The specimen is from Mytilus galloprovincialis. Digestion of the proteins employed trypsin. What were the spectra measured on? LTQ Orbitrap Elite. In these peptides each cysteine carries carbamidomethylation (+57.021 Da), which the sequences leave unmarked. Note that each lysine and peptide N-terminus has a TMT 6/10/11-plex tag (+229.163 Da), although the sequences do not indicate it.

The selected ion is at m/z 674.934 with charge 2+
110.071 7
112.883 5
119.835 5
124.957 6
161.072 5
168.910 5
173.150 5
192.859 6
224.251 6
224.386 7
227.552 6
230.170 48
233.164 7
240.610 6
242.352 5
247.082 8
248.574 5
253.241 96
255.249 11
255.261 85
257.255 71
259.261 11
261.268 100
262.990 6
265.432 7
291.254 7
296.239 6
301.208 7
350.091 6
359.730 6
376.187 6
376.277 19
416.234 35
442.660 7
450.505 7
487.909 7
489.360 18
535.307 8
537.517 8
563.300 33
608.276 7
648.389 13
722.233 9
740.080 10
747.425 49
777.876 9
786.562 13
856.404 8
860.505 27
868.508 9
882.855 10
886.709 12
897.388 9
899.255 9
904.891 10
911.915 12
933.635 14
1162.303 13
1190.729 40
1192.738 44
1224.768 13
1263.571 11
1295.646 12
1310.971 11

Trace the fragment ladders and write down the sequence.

At charge 2+, a precursor m/z of 674.934 gives a neutral mass of 1347.853 Da.

y series read C-terminus first; origin at water plus a proton (19.018):
y1 376.277: +357.259 = K(+229.16)
y2 489.360: +113.083 = L/I
y? 786.562: +297.202 = a gap, left open
y? 933.635: +147.073 = F
Going from the last y ion to the whole peptide (MH+): 415.23 = a gap that could be W, or A + D, or E + G, after taking off the terminal +229.16

The b series goes from the N-terminus, and its starting value is a proton (1.007):
b1 301.208: +300.201 = A with the terminal +229.16
b2 416.234: +115.026 = D
b3 563.300: +147.066 = F
b5 747.425: +184.125 = a gap that could be A + L/I
b6 860.505: +113.080 = L/I
What remains between the final b ion and the whole peptide (MH+, less water)? 470.35 = a gap that could be K(+229.16) + L/I

Result: ADF[184.125]LLK, incomplete where a mass is shown. Leu and Ile weigh the same, so both are written L.

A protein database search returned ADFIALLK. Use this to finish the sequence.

184.125: IA, 184.121 by calculation
Calculated mass 1347.853 Da; observed 1347.853 Da.

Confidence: 99%
Annotated peaks: 376.277 [y1], 489.360 [y2], 786.562 [y5], 933.635 [y6], 301.208 [b1], 416.234 [b2], 563.300 [b3], 747.425 [b5], 860.505 [b6], 535.307 [a3], 376.187 [internal-DFI], 230.170 [whole tag]